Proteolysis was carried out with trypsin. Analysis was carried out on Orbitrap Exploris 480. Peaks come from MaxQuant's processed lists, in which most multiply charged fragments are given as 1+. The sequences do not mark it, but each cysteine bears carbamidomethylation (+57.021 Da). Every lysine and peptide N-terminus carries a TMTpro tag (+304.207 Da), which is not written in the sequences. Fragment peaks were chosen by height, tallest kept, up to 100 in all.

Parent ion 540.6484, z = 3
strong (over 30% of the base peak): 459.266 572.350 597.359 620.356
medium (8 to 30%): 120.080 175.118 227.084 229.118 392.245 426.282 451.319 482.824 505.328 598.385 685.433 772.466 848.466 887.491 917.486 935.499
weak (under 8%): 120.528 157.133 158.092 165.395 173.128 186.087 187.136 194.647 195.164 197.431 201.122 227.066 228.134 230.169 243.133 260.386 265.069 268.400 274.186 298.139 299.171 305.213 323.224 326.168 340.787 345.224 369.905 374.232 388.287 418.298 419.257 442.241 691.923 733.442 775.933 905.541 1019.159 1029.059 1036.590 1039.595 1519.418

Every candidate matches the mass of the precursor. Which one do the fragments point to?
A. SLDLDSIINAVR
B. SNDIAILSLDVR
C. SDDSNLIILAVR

A, namely SLDLDSIINAVR. b and y ions with a match: 14 for A, 3 for B and 4 for C.

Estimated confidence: almost certain, 99%
Ion assignments: 158.09: y_1-NH3, 173.13: SI-CO internal, 175.12: y_1, 186.09: NA internal, 201.12: SI internal, 228.13: IN internal, 229.12: LD internal, 274.19: y_2, 299.17: INA internal, 305.21: cleaved tag, 345.22: y_3, 392.25: b_1, 442.24: y_4-NH3, 459.27: y_4, 505.33: b_2, 572.35: y_5, 620.36: b_3, 685.43: y_6, 733.44: b_4, 772.47: y_7, 848.47: b_5, 887.49: y_8, 917.49: b_6-H2O, 935.50: b_6